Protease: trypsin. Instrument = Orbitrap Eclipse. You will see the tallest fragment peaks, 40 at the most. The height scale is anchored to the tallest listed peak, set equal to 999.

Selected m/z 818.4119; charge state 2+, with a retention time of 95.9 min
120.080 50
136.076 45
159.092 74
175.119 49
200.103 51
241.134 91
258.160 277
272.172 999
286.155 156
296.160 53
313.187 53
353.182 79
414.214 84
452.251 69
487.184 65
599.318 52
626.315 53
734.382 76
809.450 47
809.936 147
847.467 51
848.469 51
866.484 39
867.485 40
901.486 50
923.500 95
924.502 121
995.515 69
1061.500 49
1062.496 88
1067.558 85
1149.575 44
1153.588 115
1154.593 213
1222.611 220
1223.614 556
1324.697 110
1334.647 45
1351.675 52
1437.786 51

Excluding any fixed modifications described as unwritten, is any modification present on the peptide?
None.

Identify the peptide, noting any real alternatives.
WVQPYDIFLSDPR
Confidence in the match: 0.99
Runners-up: -

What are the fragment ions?
120.080 [imm F], 136.076 [imm Y], 159.092 [imm W], 175.119 [y(1)], 258.160 [a(2)], 272.172 [y(2)], 286.155 [b(2)], 414.214 [b(3)], 734.382 [y(6)], 847.467 [y(7)], 848.469 [y(7) 13C], 1222.611 [y(10)]